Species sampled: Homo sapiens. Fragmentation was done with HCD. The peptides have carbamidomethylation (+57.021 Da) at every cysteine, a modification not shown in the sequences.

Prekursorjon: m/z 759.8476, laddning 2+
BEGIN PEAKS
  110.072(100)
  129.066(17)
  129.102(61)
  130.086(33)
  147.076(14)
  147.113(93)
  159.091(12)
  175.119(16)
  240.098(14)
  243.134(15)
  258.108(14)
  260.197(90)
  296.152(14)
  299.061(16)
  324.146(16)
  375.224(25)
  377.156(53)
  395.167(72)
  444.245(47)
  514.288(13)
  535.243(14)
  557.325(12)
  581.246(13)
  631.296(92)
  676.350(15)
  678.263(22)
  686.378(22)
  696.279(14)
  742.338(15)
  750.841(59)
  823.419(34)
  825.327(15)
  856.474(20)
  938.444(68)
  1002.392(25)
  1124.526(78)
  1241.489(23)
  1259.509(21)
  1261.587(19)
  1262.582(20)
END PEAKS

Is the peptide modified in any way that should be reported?
The answer is no.

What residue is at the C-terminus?
K, that is, lysine.

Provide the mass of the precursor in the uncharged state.
Evaluating 2 × (m/z − 1.00728) gives 1517.681 Da.

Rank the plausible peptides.
EQHWDFTAEDLK
Probability: 0.99
Alternatives: none close

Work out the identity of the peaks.
ion	m/z
imm. H	110.072
y1-H2O	129.102
y1-NH3	130.086
y1	147.113
imm. W	159.091
b2-H2O	240.098
b2	258.108
y2	260.197
HW-CO internal	296.152
HW internal	324.146
y3	375.224
b3-H2O	377.156
b3	395.167
b4	581.246
y10++	631.296
y6	676.350
b5-H2O	678.263
b5	696.279
parent-H2O++	750.841
y7	823.419
b6-H2O	825.327
y8	938.444
y9	1124.526
b10-H2O	1241.489
y10	1261.587
y10 M+1	1262.582

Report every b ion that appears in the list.
b2, b3, b4 and b5.

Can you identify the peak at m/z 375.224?
The ion observed at m/z 375.224 is y3. It represents the last 3 residues (DLK), charge 1+.

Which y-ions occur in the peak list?
y1, y2, y3, y6, y7, y8, y9 and y10.